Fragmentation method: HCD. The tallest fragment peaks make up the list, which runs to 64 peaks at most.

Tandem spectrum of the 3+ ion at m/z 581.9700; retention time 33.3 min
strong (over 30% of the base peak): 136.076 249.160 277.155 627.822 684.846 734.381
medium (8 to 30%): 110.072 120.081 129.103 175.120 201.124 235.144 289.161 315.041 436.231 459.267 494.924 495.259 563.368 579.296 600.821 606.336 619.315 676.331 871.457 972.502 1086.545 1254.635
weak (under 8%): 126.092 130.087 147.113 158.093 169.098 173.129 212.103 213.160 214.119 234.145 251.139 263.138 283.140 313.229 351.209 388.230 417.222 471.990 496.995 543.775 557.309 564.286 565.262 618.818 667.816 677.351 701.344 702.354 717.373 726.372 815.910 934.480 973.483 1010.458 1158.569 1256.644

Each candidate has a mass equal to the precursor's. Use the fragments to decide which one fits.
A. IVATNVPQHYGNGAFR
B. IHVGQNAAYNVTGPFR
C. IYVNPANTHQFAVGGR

The answer is C.

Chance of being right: 99%
Marked peaks: 110.072 -> imm(H) | 120.081 -> imm(F) | 136.076 -> imm(Y) | 158.093 -> y1-NH3 | 169.098 -> PA internal | 175.120 -> y1 | 212.103 -> NP internal | 214.119 -> VN internal | 235.144 -> YV-CO internal | 249.160 -> a2 | 263.138 -> YV internal | 277.155 -> b2 | 283.140 -> NPA internal | 289.161 -> y3 | 388.230 -> y4 | 436.231 -> y8²⁺ | 459.267 -> y5 | 543.775 -> y10²⁺ | 579.296 -> y11²⁺ | 606.336 -> y6 | 618.818 -> y12-H2O²⁺ | 619.315 -> y12-NH3²⁺ | 627.822 -> y12²⁺ | 676.331 -> y13-NH3²⁺ | 684.846 -> y13²⁺ | 717.373 -> y7-NH3 | 815.910 -> y15²⁺ | 871.457 -> y8 | 972.502 -> y9 | 1086.545 -> y10 | 1254.635 -> y12